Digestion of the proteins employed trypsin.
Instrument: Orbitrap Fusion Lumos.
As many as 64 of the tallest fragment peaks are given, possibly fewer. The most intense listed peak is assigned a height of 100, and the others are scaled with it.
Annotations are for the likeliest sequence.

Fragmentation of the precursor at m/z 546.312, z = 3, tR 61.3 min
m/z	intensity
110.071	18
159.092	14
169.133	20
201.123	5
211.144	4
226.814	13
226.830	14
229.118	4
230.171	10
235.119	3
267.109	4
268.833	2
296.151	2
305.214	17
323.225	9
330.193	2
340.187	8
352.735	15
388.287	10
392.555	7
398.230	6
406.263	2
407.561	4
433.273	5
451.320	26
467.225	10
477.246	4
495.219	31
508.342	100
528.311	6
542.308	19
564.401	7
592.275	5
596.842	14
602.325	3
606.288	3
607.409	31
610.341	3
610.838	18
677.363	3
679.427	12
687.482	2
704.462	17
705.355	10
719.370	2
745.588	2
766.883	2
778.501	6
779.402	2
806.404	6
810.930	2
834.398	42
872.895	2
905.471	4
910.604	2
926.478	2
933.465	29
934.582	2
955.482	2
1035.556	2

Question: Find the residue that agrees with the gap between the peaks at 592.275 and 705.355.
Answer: They sit 113.080 apart, and that matches leucine or isoleucine (L/I) (residue mass 113.084).

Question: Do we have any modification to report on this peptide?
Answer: Yes, record a TMTpro tag on K12.

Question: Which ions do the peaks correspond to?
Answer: y1 +K(+304.21) = 451.32; y2 +G = 508.34; y3 +V = 607.41; y4 +P = 704.46; y4++ = 352.74; b2 +DL = 229.12; b4 +EH = 495.22; b5 +P = 592.28; b6 +I = 705.36; b7 +E = 834.40; b8 +V = 933.47; a2 = 201.12; a4 = 467.23; a6 = 677.36; a7 = 806.40; a8 = 905.47; int PI = 211.14; int HP = 235.12; int EH = 267.11; int PIE = 340.19; int LEHP = 477.25; imm H = 110.07; tag ion = 305.21

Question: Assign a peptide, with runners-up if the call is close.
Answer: DLEHPIEVPVGK(+304.21) - high, 99%

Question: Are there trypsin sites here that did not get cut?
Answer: The peptide contains none.